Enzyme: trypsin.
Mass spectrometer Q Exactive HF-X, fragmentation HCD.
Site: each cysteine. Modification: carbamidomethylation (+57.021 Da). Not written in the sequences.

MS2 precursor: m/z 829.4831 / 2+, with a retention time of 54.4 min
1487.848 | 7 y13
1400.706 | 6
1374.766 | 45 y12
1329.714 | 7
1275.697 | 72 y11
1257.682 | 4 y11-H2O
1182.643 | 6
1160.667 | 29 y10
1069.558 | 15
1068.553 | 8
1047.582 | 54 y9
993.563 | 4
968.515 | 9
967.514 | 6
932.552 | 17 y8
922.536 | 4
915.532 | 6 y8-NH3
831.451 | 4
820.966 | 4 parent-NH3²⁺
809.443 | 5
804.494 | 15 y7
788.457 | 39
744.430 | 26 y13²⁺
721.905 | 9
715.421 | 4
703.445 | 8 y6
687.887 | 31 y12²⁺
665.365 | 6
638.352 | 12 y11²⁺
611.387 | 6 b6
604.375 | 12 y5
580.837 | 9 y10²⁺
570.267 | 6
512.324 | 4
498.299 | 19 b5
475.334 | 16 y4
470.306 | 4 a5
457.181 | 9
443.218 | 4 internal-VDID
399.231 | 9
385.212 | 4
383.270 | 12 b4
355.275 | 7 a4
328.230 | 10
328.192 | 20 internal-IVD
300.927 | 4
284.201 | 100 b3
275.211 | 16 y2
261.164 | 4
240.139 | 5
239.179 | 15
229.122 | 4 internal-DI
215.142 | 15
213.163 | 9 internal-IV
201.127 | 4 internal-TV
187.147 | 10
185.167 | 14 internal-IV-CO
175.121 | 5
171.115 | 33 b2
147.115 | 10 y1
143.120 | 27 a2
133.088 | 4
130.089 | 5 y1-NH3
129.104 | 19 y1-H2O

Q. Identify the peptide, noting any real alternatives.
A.
#1 GIIVDIDQTVESIKK (99%)
Likely co-fragmented peptide: TIIFITHDLNEALR, 2+, precursor 828.47. Ions: y1 175.121, b2 215.142, b3 328.230, y6 715.421, y8 967.514, y9 1068.553